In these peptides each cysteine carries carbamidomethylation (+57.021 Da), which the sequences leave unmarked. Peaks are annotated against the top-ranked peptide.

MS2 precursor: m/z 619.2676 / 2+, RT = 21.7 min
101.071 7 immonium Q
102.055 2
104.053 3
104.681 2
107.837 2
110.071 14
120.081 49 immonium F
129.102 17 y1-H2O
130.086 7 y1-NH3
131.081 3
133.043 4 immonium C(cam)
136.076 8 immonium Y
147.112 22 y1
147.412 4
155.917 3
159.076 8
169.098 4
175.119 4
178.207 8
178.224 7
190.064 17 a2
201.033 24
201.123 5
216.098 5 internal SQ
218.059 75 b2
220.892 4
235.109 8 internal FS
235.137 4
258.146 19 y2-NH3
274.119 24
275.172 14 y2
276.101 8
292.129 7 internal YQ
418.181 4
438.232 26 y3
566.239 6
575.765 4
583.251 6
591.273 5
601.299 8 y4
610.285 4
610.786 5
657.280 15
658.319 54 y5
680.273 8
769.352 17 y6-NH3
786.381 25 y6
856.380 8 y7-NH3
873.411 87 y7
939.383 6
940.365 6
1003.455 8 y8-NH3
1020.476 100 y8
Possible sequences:
  GCFSQGYYQK	99%
Modified residues: only the fixed ones; Chemical formula: C55H76N14O17S; Calculated monoisotopic mass: 1236.5234 Da; Backbone bonds with an ion: 8 of 9; Residues the ladder does not order: G1-C2

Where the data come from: Sample details: run type: standard; material: synthetic tryptic peptide pool. Acquired on Orbitrap Fusion ETD with HCD. The peptides are synthetic standards.